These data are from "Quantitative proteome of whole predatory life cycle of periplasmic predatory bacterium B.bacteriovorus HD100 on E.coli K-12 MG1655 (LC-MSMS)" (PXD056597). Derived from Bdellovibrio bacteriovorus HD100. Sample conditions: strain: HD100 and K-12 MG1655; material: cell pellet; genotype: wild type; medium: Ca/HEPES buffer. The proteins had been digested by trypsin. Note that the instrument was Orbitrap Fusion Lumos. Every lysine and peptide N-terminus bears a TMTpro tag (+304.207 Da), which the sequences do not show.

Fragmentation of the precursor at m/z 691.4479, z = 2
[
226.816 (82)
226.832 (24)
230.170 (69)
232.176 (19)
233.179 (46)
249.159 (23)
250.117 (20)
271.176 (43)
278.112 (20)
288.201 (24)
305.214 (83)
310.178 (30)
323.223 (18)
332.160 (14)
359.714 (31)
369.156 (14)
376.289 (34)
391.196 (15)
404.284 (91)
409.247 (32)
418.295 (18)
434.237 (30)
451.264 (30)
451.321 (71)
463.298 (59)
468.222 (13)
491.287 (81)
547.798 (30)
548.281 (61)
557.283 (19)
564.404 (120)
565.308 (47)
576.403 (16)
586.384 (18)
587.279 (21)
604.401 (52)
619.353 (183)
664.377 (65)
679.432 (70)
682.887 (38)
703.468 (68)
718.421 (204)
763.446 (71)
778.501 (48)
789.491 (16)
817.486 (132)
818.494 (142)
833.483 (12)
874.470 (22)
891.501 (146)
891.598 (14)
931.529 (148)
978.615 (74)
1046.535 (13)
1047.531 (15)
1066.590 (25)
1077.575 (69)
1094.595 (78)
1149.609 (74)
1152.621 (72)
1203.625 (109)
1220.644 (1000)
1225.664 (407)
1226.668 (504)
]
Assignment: VSLVDLK
Posterior probability: 0.98
Other contenders: none found
Theoretical neutral mass: 1380.8837 Da; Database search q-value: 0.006; Protein's organism: Bdellovibrio bacteriovorus; Neutral mass: 1380.881 Da
Marked peaks: 451.321 = y1 +K, 564.404 = y2 +L, 679.432 = y3 +D, 778.501 = y4 +V, 978.615 = y6 +SL, 404.284 = b1 +V, 604.401 = b3 +SL, 703.468 = b4 +V, 818.494 = b5 +D, 586.384 = b3-H2O, 376.289 = a1, 576.403 = a3, 305.214 = cleaved tag
Probably mixed in: WQVVNYIR, 2+, precursor 691.40. Ions: 288.201 = y2, 451.264 = y3, 565.308 = y4, 619.353 = b2, 664.377 = y5, 718.421 = b3, 763.446 = y6, 817.486 = b4, 891.501 = y7, 931.529 = b5, 1094.595 = b6